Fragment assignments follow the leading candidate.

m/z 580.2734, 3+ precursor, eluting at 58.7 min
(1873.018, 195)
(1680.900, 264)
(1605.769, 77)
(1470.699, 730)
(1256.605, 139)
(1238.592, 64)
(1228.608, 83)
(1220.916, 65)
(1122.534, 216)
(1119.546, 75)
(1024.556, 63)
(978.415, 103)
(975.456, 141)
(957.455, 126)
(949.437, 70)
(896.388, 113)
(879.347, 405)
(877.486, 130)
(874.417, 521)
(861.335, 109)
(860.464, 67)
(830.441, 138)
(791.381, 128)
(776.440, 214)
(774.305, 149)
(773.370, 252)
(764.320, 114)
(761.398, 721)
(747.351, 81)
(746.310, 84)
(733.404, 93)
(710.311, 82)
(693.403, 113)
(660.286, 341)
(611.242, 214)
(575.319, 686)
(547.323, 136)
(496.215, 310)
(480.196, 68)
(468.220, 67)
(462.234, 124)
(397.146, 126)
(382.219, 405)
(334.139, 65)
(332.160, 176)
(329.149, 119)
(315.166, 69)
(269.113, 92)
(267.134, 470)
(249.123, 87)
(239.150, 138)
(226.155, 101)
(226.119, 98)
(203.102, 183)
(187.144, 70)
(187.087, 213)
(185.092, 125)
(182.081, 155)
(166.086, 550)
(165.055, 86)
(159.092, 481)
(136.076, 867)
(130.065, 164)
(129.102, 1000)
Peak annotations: {"269.113": "y2", "764.320": "y7", "879.347": "y8", "978.415": "y9", "315.166": "b3", "462.234": "b4", "575.319": "b5", "761.398": "b6", "860.464": "b7", "1119.546": "b10", "1256.605": "b11", "1470.699": "b13", "746.310": "y7-H2O", "861.335": "y8-H2O", "1238.592": "b11-H2O", "547.323": "a5", "733.404": "a6", "1228.608": "a11", "334.139": "int. GEF", "397.146": "int. DGSH", "136.076": "Imm-Y", "159.092": "Imm-W"}
What it could be: {"KGEFIWVDGSHVDYS": "99%"}
Modified residues: none | Elemental formula: C80H111N19O25 | Bonds covered: 9 of 14 | Source protein: Low affinity immunoglobulin epsilon Fc receptor (FCER2, P06734) | Measured neutral mass: 1737.798 Da | Stretches of unproven order: K1-E3, G9-S10, V12-D13, Y14-S15

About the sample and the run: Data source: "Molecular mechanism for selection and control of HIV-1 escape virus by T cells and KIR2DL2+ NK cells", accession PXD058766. The study covers Homo sapiens and Human immunodeficiency virus 1. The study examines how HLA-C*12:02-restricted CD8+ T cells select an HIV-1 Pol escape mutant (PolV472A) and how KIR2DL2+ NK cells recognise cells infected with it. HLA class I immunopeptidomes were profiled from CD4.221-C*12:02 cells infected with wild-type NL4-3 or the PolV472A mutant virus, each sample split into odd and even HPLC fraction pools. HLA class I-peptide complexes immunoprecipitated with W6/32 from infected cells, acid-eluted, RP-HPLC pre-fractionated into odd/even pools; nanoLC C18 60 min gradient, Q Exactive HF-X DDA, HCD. Recorded for this sample: strain: CD4.221-C*12:02; material: B lymphoblastoid cells; treatment: HIV-1 NL4-3 PolV472A infection; genotype: virus Pol V472A mutant; time: 3 days post infection; extract: HLA class I peptides (W6/32 immunoprecipitation); fraction: even fraction pool. No protease step here; the peptides were measured undigested.